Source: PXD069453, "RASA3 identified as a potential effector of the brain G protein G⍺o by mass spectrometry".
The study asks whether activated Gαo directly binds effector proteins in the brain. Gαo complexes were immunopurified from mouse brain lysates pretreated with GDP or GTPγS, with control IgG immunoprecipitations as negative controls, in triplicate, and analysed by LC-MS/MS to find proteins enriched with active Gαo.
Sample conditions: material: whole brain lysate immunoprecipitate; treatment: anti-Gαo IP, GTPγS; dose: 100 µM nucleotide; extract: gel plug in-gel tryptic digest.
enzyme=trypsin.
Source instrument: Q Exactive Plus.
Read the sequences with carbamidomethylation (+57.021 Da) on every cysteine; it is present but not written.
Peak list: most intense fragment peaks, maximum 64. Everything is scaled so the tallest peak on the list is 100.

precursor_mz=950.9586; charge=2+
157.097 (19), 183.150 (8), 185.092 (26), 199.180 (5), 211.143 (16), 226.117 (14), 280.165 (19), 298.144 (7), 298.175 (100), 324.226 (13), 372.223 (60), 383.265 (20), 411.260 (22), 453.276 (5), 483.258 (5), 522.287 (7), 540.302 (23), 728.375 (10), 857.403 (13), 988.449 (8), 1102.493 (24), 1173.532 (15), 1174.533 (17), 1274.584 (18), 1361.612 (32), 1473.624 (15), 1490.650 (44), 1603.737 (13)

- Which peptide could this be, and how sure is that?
  SPLIESTANMENNQPQK
Chance of being right: 99%
Could also be: none found

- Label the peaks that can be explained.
  372.22 (y3) | 857.40 (y7) | 988.45 (y8) | 1102.49 (y9) | 1274.58 (y11) | 1361.61 (y12) | 1490.65 (y13) | 1603.74 (y14) | 185.09 (b2) | 298.18 (b3) | 411.26 (b4) | 540.30 (b5) | 728.38 (b7) | 1173.53 (b11) | 483.26 (y4-NH3) | 1473.62 (y13-NH3) | 280.17 (b3-H2O) | 522.29 (b5-H2O) | 157.10 (a2) | 383.27 (a4) | 183.15 (int. PL-CO) | 211.14 (int. PL) | 226.12 (int. QP) | 324.23 (int. PLI) | 1174.53 (b11 iso1)

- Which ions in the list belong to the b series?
  b2, b3, b4, b5, b7 and b11.

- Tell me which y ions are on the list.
  y3, y7, y8, y9, y11, y12, y13 and y14.

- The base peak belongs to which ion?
  m/z 298.175 represents b3, namely the first 3 residues (SPL), charge 1+.

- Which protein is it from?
  Protein phosphatase 1 regulatory subunit 12A (Ppp1r12a, Q9DBR7), residues 299 to 315.